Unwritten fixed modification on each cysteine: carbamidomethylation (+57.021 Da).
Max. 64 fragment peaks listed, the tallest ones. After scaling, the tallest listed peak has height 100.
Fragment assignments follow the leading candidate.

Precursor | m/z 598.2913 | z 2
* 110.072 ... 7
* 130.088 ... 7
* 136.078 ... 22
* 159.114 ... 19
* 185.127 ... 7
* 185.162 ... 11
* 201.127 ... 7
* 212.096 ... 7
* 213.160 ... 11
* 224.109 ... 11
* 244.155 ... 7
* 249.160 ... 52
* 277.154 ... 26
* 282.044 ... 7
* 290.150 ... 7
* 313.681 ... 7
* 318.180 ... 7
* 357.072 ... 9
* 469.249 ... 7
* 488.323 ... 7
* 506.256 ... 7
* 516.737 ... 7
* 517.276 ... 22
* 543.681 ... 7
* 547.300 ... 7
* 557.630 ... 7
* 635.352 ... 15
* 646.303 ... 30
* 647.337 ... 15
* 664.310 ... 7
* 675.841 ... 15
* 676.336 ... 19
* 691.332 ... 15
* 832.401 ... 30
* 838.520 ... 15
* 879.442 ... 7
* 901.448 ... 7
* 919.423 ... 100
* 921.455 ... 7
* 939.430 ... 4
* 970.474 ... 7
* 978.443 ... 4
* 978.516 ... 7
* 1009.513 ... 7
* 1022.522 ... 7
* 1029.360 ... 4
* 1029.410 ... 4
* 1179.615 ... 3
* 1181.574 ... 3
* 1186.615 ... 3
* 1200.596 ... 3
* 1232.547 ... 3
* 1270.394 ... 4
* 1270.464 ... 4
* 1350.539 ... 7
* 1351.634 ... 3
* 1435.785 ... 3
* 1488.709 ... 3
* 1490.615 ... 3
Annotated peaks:
mz,ion
290.150,y2 +DR
517.276,y4 +NL
646.303,y5 +E
832.401,y6 +W
919.423,y7 +S
277.154,b2 +LY
249.160,a2
136.078,Imm-Y
Call: LYSWENLDR (98%)
Calculated mass: 1194.5669 Da
Error: +0.9 ppm
Matched intensity: 43%
Backbone bonds with an ion: 5 of 8
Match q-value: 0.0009
Observed mass: 1194.568 Da
Order not fixed by the main ion series: L1-Y2, N6-L7, D8-R9

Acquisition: Sample conditions: organism: Schwanniomyces etchellsii; strain: CECT 11406; material: yeast cells. The digestion used trypsin. The experiment used TripleTOF 6600+ as its mass spectrometer.